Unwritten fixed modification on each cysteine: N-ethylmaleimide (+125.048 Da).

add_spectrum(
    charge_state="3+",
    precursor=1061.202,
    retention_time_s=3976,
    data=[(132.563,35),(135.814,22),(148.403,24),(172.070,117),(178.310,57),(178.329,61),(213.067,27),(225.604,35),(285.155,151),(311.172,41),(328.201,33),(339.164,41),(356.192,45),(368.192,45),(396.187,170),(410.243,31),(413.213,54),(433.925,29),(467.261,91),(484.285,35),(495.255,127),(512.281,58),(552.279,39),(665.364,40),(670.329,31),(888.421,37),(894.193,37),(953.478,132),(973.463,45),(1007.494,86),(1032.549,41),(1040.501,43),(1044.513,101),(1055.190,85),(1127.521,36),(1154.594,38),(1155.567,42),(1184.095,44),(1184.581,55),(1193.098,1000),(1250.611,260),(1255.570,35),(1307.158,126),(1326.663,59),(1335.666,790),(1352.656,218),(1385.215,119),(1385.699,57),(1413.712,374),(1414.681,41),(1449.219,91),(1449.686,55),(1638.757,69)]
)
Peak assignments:
y28++: 1193.098
y31++: 1335.666
y33++: 1413.712
y29++: 1250.611
y16: 1352.656
b5-NH3: 396.187
b3: 285.155
y11: 953.478
b6-NH3: 495.255
y30++: 1307.158
y32++: 1385.215
b2: 172.070
y25++: 1044.513
y34++: 1449.219
precursor-H2O+++: 1055.190
y20: 1638.757
y31-H2O++: 1326.663
b6: 512.281
y28-NH3++: 1184.581
b5: 413.213
y23++: 973.463
b4: 356.192
y28-H2O++: 1184.095
y12: 1040.501
b4-NH3: 339.164
b8-NH3: 665.364
b7-NH3: 552.279
b27-H2O++: 1154.594
y21++: 888.421
a6: 484.285
First choice: GNLAGVGLDPSIAAGLHGAGTPGASSPGGAGSPAPSR
Match confidence: 90%
Also possible: none in contention
PTMs: none | Elemental formula: C134H217N43O47 | Share of listed intensity explained: 82% | Source protein: Uncharacterized protein (FGENESH: predicted gene_8.106, A0A0K3CIT3) | Location: 123-159 | Species: Rhodotorula toruloides | Neutral mass: 3180.584 Da

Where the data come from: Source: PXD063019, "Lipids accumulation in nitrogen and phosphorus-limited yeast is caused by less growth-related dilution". The study's record names Yarrowia lipolytica and Rhodotorula toruloides. Experimental condition: strain: IFO0880; material: cells; method: label-free data-dependent acquisition, Orbitrap Fusion Lumos. The proteins were cleaved with trypsin. Fragmentation used: HCD.